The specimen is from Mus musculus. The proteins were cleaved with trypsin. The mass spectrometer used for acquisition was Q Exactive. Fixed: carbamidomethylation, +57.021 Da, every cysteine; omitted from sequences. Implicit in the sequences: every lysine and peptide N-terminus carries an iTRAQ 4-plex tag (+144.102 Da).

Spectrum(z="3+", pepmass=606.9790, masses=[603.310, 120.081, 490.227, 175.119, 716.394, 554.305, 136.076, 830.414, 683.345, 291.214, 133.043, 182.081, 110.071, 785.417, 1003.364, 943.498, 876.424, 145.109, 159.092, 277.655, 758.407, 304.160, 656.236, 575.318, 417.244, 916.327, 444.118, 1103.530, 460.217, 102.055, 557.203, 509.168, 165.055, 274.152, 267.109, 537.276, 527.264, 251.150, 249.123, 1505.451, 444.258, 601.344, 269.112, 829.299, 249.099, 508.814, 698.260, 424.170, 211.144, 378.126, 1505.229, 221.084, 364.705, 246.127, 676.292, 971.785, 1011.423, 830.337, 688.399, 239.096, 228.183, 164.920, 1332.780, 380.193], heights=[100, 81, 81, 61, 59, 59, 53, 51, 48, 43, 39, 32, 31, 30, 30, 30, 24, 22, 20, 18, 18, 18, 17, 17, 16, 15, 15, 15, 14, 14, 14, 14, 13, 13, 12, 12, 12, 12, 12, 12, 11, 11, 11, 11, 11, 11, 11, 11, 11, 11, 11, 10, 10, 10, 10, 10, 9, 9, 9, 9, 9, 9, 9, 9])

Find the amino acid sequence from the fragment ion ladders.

Given a precursor m/z of 606.9790 and a charge of 3+, the neutral mass equals 1817.915 Da.

Reading from the C-terminal end, the y series starts at water plus a proton (19.018):
y1 175.119: +156.101 = R
y2 304.160: +129.041 = E
y3 417.244: +113.084 = L/I
y4 554.305: +137.061 = H
y5 683.345: +129.040 = E
y6 830.414: +147.069 = F
y7 943.498: +113.084 = L/I
y8 1103.530: +160.032 = C(+57.02)
From the last y ion up to MH+: 715.39 = an open gap

The b-ion series, read from the N-terminus, with a start of 1.007 (one proton):
b1 274.152: +273.145 = E with the terminal +144.10
b3 490.227: +216.075 = tentatively D + T, or E + S, order unknown
b4 603.310: +113.083 = L/I
b5 716.394: +113.084 = L/I
b6 876.424: +160.030 = C(+57.02)

That gives E(216.075 Da)LLCLFEHLER; these steps do not settle the rest. Leu and Ile weigh the same, so both are written L.

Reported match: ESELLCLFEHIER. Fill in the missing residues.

216.075 Da is SE, whose residues add up to 216.075.
The peptide's calculated mass is 1817.910 Da.

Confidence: 0.99
Peaks accounted for:
mz,ion
603.310,b4
120.081,immonium F
490.227,b3
175.119,y1
716.394,b5
554.305,y4
830.414,y6
683.345,y5
133.043,immonium C(cam)
110.071,immonium H
943.498,y7
876.424,b6
145.109,tag ion
277.655,y4 2+
304.160,y2
575.318,a4
417.244,y3
1103.530,y8
102.055,immonium E
274.152,b1
267.109,internal-EH
537.276,y4-NH3
527.264,internal-LFEH
251.150,internal-HI
249.099,internal-EH-H2O
688.399,a5
380.193,internal-EHI